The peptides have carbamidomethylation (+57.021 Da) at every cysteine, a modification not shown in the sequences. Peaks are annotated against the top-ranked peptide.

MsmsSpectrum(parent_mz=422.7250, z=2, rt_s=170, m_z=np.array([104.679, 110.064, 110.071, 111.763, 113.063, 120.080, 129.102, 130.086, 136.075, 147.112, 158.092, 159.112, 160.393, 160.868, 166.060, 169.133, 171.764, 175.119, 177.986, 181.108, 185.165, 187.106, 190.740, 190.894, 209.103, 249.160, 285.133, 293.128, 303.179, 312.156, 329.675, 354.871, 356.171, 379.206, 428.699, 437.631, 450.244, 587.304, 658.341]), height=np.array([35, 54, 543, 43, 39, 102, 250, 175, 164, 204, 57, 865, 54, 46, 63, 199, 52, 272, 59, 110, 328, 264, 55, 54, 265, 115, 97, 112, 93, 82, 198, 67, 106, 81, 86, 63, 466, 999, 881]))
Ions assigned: [(110.071, "imm(H)"), (120.080, "imm(F)"), (158.092, "y1-NH3"), (159.112, "a2"), (175.119, "y1"), (181.108, "int(AH-CO)"), (187.106, "b2"), (209.103, "int(AH)"), (285.133, "int(HF)"), (303.179, "y2"), (329.675, "y5++"), (356.171, "int(AHF)"), (379.206, "y6++"), (450.244, "y3"), (587.304, "y4"), (658.341, "y5")]
Leading candidate: SVAHFQR
Estimated confidence: 0.99
Runners-up: none
Formula: C37H57N13O10
Theoretical neutral mass: 843.4351 Da
Mass error: +0.4 ppm
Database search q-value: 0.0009
Precursor neutral mass: 843.435 Da

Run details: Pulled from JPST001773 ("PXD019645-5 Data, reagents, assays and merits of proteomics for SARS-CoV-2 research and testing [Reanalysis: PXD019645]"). Digestion protease: trypsin. For these measurements the instrument was Orbitrap Fusion Lumos.